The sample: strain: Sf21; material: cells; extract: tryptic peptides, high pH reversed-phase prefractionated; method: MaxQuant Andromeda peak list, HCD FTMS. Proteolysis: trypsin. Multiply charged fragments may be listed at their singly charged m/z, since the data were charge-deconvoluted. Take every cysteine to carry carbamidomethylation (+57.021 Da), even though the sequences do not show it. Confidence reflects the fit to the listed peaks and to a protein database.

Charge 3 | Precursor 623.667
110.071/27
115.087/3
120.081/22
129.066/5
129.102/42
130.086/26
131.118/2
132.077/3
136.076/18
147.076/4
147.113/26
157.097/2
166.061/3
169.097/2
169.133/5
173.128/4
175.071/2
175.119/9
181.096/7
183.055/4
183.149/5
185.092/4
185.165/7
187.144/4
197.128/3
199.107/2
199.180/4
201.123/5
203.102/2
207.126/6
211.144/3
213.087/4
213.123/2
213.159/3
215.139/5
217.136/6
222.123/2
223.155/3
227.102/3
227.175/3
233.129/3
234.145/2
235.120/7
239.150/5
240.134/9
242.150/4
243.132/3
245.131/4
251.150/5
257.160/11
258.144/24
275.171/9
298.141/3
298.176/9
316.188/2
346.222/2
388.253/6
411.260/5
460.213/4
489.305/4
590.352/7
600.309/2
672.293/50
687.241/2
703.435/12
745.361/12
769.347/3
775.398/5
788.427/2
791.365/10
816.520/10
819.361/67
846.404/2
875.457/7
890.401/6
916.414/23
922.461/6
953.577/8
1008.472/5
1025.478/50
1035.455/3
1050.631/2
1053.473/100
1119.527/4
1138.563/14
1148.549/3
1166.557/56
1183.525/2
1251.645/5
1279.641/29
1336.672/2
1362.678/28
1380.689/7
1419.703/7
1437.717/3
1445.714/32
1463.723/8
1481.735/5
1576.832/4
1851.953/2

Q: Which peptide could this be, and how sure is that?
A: SSERPDFPHLLTTLQK, 0.99

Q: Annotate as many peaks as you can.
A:
ion	m/z
y1+	147.113
y2+	275.171
y3+	388.253
y4+	489.305
y5+	590.352
y6+	703.435
y7+	816.520
y8+	953.577
y9+	1050.631
b2+	175.071
b4+	460.213
b6+	672.293
b7+	819.361
b8+	916.414
b9+	1053.473
b10+	1166.557
b11+	1279.641
b12+	1380.689
b13+	1481.735
y1-H2O+	129.102
y1-NH3+	130.086
y2-H2O+	257.160
y2-NH3+	258.144
b9-H2O+	1035.455
b10-H2O+	1148.549
b12-H2O+	1362.678
b13-H2O+	1463.723
a2+	147.076
a7+	791.365
a9+	1025.478
a10+	1138.563
a11+	1251.645
int PD-CO	185.092
int LT-CO	187.144
int LT-H2O	197.128
int LL-CO	199.180
int TT	203.102
int PH-CO	207.126
int PD	213.087
int LT	215.139
int HL-CO	223.155
int LL	227.175
int PH	235.120
int LQ	242.150
int HL	251.150
int LTT-H2O	298.176
int LTT	316.188
immonium H	110.071
immonium F	120.081

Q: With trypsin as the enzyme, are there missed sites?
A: There are none.

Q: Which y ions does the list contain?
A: y1, y2, y3, y4, y5, y6, y7, y8 and y9.

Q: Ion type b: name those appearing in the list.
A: b2, b4, b6, b7, b8, b9, b10, b11, b12 and b13.